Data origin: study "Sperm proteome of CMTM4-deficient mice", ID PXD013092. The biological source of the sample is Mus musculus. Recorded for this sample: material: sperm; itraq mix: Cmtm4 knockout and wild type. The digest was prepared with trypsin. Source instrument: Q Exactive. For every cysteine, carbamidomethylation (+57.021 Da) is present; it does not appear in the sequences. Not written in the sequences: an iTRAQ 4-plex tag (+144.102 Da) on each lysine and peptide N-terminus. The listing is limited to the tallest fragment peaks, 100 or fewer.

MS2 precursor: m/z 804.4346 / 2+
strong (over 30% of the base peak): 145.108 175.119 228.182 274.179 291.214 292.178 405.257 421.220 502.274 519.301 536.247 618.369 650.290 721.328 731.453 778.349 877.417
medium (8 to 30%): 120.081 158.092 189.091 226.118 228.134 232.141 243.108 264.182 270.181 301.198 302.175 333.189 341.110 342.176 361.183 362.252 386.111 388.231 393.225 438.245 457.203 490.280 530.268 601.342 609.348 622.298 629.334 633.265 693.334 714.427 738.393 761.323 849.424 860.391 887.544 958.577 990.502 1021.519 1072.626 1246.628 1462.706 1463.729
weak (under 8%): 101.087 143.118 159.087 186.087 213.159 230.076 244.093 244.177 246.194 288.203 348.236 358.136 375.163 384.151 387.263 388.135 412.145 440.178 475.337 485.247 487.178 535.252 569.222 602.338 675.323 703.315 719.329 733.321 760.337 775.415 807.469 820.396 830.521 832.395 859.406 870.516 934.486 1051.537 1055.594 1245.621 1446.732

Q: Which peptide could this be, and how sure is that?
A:
1) FEDNAGVIVNNK: 99%

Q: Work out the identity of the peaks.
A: immonium F 120.081; tag ion 145.108; internal-NA-CO 158.092; internal-NA 186.087; internal-VI 213.159; internal-AGV 228.134; internal-DN 230.076; internal-NAG 243.108; a1 264.182; internal-GVI 270.181; y1 291.214; b1 292.178; internal-NAGV 342.176; internal-DNAG 358.136; y2-NH3 388.231; a2 393.225; y2 405.257; b2 421.220; y3-NH3 502.274; y3 519.301; b3 536.247; y4-NH3 601.342; y4 618.369; a4 622.298; b4-NH3 633.265; b4 650.290; a5 693.334; b5-H2O 703.315; y5-NH3 714.427; b5 721.328; y5 731.453; b6-H2O 760.337; b6-NH3 761.323; b6 778.349; y6 830.521; a7 849.424; b7-H2O 859.406; b7-NH3 860.391; y7-NH3 870.516; b7 877.417; y7 887.544; y8 958.577; b8 990.502; y9-NH3 1055.594; y9 1072.626

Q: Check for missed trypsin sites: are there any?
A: Missed sites: 0.

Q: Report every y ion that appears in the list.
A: y1, y2, y3, y4, y5, y6, y7, y8 and y9.

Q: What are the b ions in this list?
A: b1, b2, b3, b4, b5, b6, b7 and b8.

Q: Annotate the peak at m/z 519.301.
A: mz=519.301; ion=y3; description=the last 3 residues (NNK), charge 1+